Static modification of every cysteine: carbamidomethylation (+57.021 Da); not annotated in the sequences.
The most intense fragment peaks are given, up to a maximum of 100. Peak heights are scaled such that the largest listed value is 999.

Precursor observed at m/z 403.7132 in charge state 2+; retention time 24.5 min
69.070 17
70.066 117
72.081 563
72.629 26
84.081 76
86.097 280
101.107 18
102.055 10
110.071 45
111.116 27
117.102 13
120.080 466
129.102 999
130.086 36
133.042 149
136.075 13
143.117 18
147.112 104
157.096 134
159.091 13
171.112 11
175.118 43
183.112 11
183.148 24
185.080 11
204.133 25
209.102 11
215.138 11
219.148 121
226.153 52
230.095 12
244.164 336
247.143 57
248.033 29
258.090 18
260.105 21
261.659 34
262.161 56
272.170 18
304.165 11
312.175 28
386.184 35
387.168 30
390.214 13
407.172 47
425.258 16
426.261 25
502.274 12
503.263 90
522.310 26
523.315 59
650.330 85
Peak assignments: 147.112 = y1, 244.164 = y2, 503.263 = y4, 650.330 = y5, 157.096 = b2, 304.165 = b3, 130.086 = y1-NH3, 226.153 = y2-H2O, 386.184 = y3-H2O, 387.168 = y3-NH3, 129.102 = a2, 219.148 = int. VF-CO, 230.095 = int. CP-CO, 247.143 = int. VF, 258.090 = int. CP, 260.105 = int. VC, 407.172 = int. FVC, 70.066 = Imm-P, 72.081 = Imm-V, 84.081 = Imm-K-NH3, 101.107 = Imm-K, 120.080 = Imm-F, 133.042 = Imm-C(cam)
Sequence: GVFVCPK (good)
Elemental formula: C37H59N9O9S
Monoisotopic mass: 805.4156 Da
Backbone bonds with an ion: 4 of 6
Source protein: Uncharacterized protein (NITMOv2_3606, A0A0K2GGB8)
Protein's organism: Nitrospira moscoviensis
Observed mass: 805.412 Da
Residues whose order the peaks leave open: G1-V2, V4-C5

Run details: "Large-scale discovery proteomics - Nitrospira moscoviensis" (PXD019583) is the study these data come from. The biological material was derived from Nitrospira moscoviensis. Recorded for this sample: run type: fraction series; strain: M-1; genome: NZ_CP011801.1; material: cells; medium: NOB mineral salts medium with nitrite; setting: membrane bioreactor, steady state; extract: soluble protein fraction, high pH reversed-phase fractionated; fraction: high pH fraction 4. Protein digestion was performed with trypsin. Spectrometer: Q Exactive.